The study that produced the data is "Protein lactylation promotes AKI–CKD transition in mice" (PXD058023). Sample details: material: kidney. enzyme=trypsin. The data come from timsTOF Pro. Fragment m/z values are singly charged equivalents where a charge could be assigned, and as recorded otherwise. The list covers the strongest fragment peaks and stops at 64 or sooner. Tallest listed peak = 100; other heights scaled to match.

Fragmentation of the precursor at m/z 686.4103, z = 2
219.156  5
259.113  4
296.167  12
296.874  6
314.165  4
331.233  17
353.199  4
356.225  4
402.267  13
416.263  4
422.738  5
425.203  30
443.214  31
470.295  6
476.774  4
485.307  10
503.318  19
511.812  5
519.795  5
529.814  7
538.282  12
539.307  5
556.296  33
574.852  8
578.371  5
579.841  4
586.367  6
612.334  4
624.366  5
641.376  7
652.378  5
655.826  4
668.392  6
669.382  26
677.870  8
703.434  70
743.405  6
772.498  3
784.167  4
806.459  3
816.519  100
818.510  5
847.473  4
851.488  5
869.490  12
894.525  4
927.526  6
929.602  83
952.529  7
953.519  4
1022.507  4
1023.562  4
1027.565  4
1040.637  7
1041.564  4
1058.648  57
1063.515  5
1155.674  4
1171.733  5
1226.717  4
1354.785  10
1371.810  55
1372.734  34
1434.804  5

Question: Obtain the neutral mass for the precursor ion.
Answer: With 1.00728 as the proton mass, (m/z − 1.00728) × 2 = 1370.806 Da.

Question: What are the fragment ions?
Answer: y3 +IAK 331.23, y4 +A 402.27, y5 +T 503.32, y6 +K(lac) 703.43, y7 +L 816.52, y8 +L 929.60, y9 +E 1058.65, y10 +L 1171.73, y10 2+ 586.37, b4 443.21, b5 +L 556.30, b6 +L 669.38, b7 +K(lac) 869.49, y5-H2O 485.31, y9-H2O 1040.64, b4-H2O 425.20, b5-H2O 538.28, b7-H2O 851.49, b8-H2O 952.53, b8-NH3 953.52, b8-H2O 2+ 476.77, b9-H2O 1023.56, p 1371.81

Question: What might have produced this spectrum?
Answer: EALELLK(lac)TAIAK - 0.90

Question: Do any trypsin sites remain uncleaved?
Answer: No missed sites.

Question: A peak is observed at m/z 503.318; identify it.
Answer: m/z 503.318 represents y5, namely the last 5 residues (TAIAK), charge 1+.